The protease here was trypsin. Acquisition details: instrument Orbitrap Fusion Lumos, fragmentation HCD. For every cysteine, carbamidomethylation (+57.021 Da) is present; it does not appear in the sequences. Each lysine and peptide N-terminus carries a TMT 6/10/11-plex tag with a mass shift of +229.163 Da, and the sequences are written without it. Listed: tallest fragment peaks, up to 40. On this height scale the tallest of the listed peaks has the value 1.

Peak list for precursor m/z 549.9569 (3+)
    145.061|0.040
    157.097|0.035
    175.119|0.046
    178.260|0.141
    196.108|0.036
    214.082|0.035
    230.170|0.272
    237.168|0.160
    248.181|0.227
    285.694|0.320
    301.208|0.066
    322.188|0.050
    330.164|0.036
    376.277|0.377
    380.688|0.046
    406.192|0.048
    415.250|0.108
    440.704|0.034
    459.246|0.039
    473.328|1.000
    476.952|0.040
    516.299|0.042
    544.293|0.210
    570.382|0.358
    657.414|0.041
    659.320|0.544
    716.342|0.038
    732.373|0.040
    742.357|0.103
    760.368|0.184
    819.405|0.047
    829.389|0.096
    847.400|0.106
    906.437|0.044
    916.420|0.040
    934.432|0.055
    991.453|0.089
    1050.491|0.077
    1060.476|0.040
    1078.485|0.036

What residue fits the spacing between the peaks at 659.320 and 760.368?
Gap: 101.048 | Match: threonine (T) | Residue mass: 101.048

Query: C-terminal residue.
K, that is, lysine.

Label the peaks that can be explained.
376.277 [y1]; 473.328 [y2]; 237.168 [y2^2+]; 570.382 [y3]; 285.694 [y3^2+]; 657.414 [y4]; 301.208 [b1]; 415.250 [b2]; 544.293 [b3]; 659.320 [b4]; 760.368 [b5]; 847.400 [b6]; 934.432 [b7]; 991.453 [b8]; 1078.485 [b9]; 742.357 [b5-H2O]; 829.389 [b6-H2O]; 916.420 [b7-H2O]; 1060.476 [b9-H2O]; 516.299 [a3]; 732.373 [a5]; 819.405 [a6]; 906.437 [a7]; 1050.491 [a9]; 145.061 [SG internal]; 230.170 [whole tag]

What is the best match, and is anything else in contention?
  ANEDTSSGSPPK 99%

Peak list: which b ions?
b1, b2, b3, b4, b5, b6, b7, b8 and b9.